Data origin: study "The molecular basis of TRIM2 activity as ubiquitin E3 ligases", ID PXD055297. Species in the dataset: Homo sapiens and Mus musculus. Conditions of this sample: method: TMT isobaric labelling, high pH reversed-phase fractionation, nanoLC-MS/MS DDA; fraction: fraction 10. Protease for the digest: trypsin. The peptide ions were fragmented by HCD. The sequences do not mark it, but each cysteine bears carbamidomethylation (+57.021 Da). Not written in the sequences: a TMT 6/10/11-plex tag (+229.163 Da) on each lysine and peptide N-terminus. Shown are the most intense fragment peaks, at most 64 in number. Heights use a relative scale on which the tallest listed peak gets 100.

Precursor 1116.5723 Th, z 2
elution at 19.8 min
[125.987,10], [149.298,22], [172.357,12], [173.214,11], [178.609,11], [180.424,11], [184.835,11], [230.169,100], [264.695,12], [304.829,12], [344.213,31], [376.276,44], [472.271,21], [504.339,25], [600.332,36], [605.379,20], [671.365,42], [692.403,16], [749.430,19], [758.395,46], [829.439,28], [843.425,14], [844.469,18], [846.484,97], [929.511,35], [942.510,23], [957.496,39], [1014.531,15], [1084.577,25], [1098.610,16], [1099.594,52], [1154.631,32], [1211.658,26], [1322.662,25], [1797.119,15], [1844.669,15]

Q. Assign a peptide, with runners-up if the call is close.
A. {"NQQASAQGPQM[+15.9949]PGSTQK": "near certain, 99%"}

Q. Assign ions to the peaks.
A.
intact tag 230.169
y6 846.484
b5 758.395
y1 376.276
b4 671.365
b7 957.496
b3 600.332
y9-CH4SO 1154.631
b1 344.213
b6 829.439
y10-CH4SO 1211.658
parent-CH4SO++ 1084.577
b11-CH4SO 1322.662
y2 504.339
b2 472.271
y3 605.379
y5 749.430
y4 692.403
b8 1014.531

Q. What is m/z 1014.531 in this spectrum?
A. The peak at m/z 1014.531 is the ion b8, which here means the first 8 residues (NQQASAQG), charge 1+.

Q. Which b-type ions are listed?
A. b1, b2, b3, b4, b5, b6, b7 and b8.

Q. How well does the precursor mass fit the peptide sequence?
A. The m/z should be 1116.5758 in theory, so the error is -3.1 ppm.